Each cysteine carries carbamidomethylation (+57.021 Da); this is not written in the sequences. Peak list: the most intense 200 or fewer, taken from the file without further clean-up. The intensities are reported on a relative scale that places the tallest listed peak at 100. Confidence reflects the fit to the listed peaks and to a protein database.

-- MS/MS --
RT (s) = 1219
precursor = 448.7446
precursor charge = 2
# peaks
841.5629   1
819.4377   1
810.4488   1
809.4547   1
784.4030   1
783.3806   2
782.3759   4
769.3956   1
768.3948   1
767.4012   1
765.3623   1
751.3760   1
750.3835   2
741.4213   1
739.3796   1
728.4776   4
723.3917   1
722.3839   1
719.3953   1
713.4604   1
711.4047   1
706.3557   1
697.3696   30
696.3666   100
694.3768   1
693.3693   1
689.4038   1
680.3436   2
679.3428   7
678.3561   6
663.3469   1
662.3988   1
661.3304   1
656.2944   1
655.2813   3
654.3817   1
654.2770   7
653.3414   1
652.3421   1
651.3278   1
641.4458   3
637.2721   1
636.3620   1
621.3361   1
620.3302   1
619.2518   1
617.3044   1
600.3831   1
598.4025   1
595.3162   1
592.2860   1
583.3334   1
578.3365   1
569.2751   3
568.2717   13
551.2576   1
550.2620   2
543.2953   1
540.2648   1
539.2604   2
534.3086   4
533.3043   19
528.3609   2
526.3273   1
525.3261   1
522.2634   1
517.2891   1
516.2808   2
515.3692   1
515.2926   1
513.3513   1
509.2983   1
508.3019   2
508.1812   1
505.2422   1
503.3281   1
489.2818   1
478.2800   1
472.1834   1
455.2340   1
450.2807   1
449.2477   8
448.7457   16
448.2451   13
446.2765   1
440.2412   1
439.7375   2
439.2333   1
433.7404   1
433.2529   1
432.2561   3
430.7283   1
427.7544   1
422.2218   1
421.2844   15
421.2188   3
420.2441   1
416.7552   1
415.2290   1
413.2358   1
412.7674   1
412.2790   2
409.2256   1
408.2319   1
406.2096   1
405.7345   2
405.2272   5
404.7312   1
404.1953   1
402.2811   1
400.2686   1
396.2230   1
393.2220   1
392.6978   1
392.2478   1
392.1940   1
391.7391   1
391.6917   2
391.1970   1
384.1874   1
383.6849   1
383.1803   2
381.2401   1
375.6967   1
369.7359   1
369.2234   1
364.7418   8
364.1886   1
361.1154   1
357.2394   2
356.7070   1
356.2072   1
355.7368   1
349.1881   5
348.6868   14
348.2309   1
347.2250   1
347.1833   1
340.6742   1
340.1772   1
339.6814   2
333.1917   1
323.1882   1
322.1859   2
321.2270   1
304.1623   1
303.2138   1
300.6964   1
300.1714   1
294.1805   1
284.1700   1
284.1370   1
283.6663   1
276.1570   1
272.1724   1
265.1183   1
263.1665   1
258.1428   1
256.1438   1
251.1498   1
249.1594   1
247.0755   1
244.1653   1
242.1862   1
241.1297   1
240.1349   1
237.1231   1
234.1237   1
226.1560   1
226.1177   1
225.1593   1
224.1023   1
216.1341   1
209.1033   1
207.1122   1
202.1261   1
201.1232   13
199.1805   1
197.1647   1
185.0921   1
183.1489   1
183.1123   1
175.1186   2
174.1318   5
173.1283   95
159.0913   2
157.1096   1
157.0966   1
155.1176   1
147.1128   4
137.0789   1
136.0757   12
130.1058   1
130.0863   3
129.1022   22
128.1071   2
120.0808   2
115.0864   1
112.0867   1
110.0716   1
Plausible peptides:
1) SIYTREK [near certain, 99%]
Calculated mass: 895.4763 Da
Error: -1.9 ppm
Intensity explained: 70%
Fragment ions: y1 (147.1128), y2 (276.1570), y3 (432.2561), y4 (533.3043), y5 (696.3666), y5^2+ (348.6868), y6 (809.4547), y6^2+ (405.2272), b2 (201.1232), b3 (364.1886), b5 (621.3361), b6 (750.3835), b6^2+ (375.6967), y1-H2O (129.1022), y1-NH3 (130.0863), y2-H2O (258.1428), y3-NH3 (415.2290), y4-H2O (515.2926), y4-NH3 (516.2808), y5-H2O (678.3561), y5-NH3 (679.3428), y5-H2O^2+ (339.6814), y5-NH3^2+ (340.1772), y6-H2O^2+ (396.2230), b2-H2O (183.1123), a2 (173.1283), a6 (722.3839), parent-H2O^2+ (439.7375), parent^2+ (448.7457), internal-YT-CO (237.1231), internal-YT (265.1183), internal-YTR (421.2188), internal-YTRE (550.2620), imm R-NH3 (112.0867), imm Y (136.0757), y1-H2O M+1 (130.1058), imm Y M+1 (137.0789), a2 M+1 (174.1318), b2 M+1 (202.1261), y5^2+ M+1 (349.1881), internal-YTR M+1 (422.2218), parent-H2O^2+ M+1 (440.2412), parent^2+ M+1 (449.2477), y4-NH3 M+1 (517.2891), y4 M+1 (534.3086), y5-NH3 M+1 (680.3436), y5 M+1 (697.3696), a6 M+1 (723.3917)

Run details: Sample conditions: run type: standard. The spectra were recorded with HCD fragmentation. Origin: chemical peptide synthesis.